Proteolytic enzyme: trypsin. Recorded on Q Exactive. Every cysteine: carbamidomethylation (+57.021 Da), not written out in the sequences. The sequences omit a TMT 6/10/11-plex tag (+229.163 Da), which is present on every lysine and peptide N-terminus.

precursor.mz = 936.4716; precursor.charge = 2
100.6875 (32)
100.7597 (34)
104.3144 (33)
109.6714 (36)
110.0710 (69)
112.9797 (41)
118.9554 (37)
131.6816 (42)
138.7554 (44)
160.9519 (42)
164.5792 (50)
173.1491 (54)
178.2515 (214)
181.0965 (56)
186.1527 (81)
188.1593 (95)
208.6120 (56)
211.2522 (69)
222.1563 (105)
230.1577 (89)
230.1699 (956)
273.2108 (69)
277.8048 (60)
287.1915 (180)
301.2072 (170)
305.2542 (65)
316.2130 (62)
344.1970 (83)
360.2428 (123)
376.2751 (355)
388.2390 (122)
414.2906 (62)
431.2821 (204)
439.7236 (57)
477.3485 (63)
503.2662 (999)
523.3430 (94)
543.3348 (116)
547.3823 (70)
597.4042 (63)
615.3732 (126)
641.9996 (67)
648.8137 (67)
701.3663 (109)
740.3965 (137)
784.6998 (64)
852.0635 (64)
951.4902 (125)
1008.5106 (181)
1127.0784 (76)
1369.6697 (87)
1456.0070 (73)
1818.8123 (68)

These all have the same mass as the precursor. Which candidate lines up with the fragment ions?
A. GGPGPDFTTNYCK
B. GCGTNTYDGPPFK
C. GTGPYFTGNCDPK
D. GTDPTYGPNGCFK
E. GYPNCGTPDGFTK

D, that is, GTDPTYGPNGCFK. Matched b and y ions stand at 2 for A, 3 for B, 3 for C, 10 for D and 2 for E.

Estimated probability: 99%
Labelled peaks: 230.17 cleaved tag, 287.19 b1, 360.24 a2, 376.28 y1, 388.24 b2, 503.27 b3, 523.34 y2, 701.37 b5, 740.40 y4, 951.49 y6, 1008.51 y7, 1369.67 y10